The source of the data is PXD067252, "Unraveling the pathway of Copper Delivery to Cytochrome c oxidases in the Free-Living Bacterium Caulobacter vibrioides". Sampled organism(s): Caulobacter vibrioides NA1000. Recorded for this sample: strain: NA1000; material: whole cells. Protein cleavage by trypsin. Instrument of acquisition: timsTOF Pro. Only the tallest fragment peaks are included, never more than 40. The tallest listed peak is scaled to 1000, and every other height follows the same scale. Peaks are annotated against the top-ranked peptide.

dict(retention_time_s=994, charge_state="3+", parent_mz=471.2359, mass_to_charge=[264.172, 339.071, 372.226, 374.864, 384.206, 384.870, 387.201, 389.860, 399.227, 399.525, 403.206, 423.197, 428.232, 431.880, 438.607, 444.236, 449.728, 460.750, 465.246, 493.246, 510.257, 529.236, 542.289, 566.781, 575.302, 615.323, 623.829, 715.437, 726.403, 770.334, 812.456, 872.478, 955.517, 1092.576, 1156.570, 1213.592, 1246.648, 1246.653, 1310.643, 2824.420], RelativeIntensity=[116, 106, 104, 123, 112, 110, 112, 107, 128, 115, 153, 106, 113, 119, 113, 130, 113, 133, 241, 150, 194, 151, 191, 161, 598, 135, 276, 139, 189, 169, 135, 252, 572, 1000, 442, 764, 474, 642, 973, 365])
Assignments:
y3: 403.21
y6 2+: 372.23
y7: 872.48
y8 2+: 510.26
y9: 1156.57
y10: 1213.59
y11: 1310.64
y4-NH3: 542.29
y6-NH3: 726.40
y7-NH3 2+: 428.23
y8-CH4SO: 955.52
y9-CH4SO: 1092.58
y11-CH4SO: 1246.65
Candidates, best first:
1) TPGHM[Oxidation]EAIRPMR 0.99
Calculated mass: 1410.6860 Da | Matched intensity: 53% | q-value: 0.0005 | Organism: Caulobacter vibrioides | Observed mass: 1410.686 Da